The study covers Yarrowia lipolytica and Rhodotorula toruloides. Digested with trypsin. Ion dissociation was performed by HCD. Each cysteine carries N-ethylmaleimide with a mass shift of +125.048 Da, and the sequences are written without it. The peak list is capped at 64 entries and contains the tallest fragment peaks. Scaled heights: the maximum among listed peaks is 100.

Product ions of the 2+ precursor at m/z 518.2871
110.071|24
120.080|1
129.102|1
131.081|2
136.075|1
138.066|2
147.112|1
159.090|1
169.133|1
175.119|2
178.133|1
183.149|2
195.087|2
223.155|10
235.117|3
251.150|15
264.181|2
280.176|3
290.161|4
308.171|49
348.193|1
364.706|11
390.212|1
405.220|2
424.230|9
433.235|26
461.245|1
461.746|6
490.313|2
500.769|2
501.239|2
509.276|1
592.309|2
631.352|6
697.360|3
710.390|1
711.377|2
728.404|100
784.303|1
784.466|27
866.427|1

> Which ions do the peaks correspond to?
imm. H = 110.071; y1 = 175.119; int(GH) = 195.087; int(HP) = 235.117; a3 = 280.176; b3-H2O = 290.161; b3 = 308.171; y8^2 = 364.706; y4 = 390.212; b4 = 405.220; y9-H2O^2 = 424.230; y9^2 = 433.235; y5 = 461.245; y10^2 = 461.746; y6-NH3 = 501.239; y7 = 631.352; y8-H2O = 710.390; y8-NH3 = 711.377; y8 = 728.404

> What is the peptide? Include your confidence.
LGHPLGATGGR, high

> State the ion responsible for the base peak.
It is y8 at m/z 728.404: the last 8 residues (PLGATGGR), charge 1+.